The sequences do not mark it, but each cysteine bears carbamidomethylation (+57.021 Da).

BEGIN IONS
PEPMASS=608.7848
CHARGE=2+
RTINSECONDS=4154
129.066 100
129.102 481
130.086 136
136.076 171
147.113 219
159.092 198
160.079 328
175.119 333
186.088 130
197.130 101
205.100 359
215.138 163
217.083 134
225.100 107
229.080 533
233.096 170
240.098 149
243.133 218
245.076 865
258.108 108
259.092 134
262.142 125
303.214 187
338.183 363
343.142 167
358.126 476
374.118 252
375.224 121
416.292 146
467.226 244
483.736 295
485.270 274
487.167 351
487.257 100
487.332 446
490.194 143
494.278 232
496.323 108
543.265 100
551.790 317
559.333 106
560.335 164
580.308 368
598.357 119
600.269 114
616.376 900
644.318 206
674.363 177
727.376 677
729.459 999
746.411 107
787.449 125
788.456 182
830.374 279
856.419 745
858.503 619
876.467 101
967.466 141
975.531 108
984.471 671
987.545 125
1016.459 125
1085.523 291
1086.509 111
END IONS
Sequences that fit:
1) MTQEFLEYR	high, 99%
PTMs: none; Elemental formula: C54H81N13O17S; Precursor error: -3.6 ppm; Intensity explained: 30%; Backbone bonds with an ion: 8 of 8; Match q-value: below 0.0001; Measured neutral mass: 1215.555 Da; Order taken from the database: none
Marked peaks: immonium Y 136.076 | y1 175.119 | a2 205.100 | b2 233.096 | y2 338.183 | b3-H2O 343.142 | y3 467.226 | y7-H2O++ 483.736 | b4 490.194 | y8++ 543.265 | y4 580.308 | parent-NH3++ 600.269 | y5 727.376 | y6 856.419 | y7 984.471 | y8 1085.523

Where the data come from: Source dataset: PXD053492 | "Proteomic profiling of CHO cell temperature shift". Sample source (organism): Cricetulus griseus. Sample details: strain: CHO-K1 (monoclonal antibody producing); material: cells; medium: SFM-II; treatment: temperature shift to 31 °C. The digest was prepared with trypsin. Peptides were fragmented with HCD and the spectra were recorded on Orbitrap Eclipse.